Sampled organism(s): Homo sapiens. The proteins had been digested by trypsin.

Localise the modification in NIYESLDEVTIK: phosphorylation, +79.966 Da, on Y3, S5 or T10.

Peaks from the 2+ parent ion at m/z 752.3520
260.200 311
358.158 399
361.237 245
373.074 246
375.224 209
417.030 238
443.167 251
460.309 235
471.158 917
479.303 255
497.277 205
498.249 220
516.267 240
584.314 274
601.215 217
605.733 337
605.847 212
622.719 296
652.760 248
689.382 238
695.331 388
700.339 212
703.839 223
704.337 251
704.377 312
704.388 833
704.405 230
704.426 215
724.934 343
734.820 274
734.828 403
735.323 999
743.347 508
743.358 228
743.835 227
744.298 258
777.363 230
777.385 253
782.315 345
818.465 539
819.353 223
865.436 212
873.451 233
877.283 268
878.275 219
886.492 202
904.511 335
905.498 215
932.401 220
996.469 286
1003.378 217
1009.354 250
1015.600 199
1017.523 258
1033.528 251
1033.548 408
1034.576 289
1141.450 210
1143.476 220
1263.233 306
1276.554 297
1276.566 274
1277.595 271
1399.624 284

Judged by b3 at 471.158, y8 at 904.511 and y9 at 1033.548, the fit is to Y3 and not to S5. b3 at 471.158, y6 at 704.388 and y9 at 1033.548 can be matched with the modification on Y3, but not with it on T10. The answer is Y3, corresponding to NIY[Phospho]ESLDEVTIK.

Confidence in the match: confident, 99%
Explained peaks: [(471.16, "b3"), (704.39, "y6"), (743.35, "precursor-H2O++"), (1033.55, "y9"), (695.33, "y11++"), (782.32, "b6-H2O"), (904.51, "y8"), (260.20, "y2"), (1276.57, "y10"), (443.17, "a3"), (460.31, "y4"), (743.84, "precursor-NH3++"), (1143.48, "b9"), (886.49, "y8-H2O")]